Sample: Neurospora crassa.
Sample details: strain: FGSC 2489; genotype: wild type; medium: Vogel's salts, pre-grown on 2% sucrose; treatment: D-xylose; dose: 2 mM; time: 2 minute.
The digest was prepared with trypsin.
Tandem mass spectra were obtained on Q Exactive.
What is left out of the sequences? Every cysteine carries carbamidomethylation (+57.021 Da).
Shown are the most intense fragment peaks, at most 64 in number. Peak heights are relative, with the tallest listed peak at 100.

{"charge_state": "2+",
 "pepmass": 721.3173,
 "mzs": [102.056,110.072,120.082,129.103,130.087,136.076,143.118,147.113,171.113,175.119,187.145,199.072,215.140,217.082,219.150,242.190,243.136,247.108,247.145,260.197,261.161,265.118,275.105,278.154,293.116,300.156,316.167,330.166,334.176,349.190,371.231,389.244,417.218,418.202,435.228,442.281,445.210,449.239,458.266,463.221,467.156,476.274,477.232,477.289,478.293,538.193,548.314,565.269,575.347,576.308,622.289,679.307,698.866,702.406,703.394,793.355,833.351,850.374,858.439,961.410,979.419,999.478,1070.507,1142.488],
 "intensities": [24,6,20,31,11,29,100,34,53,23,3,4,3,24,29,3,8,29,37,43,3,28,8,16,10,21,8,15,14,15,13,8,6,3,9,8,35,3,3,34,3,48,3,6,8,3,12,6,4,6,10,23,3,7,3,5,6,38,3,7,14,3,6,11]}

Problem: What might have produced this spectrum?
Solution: GIEYEGNGGSEAMK (secure, 99%)

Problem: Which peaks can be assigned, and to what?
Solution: E immonium 102.056, y1-18 129.103, y1-17 130.087, Y immonium 136.076, a2 143.118, y1 147.113, b2 171.113, int(SE-18) 199.072, int(IE-28) 215.140, int(SE) 217.082, int(IE) 243.136, int(EY-28) 265.118, int(EY-18) 275.105, y2 278.154, int(EY) 293.116, b3 300.156, y3 349.190, a4 435.228, b4-18 445.210, b4 463.221, y5 565.269, y6 622.289, y7 679.307, y8 793.355, y9-17 833.351, y9 850.374, y10-18 961.410, y10 979.419, y11 1142.488

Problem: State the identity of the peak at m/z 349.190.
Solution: Ion y3 is the peak at m/z 349.190: the last 3 residues (AMK), charge 1+.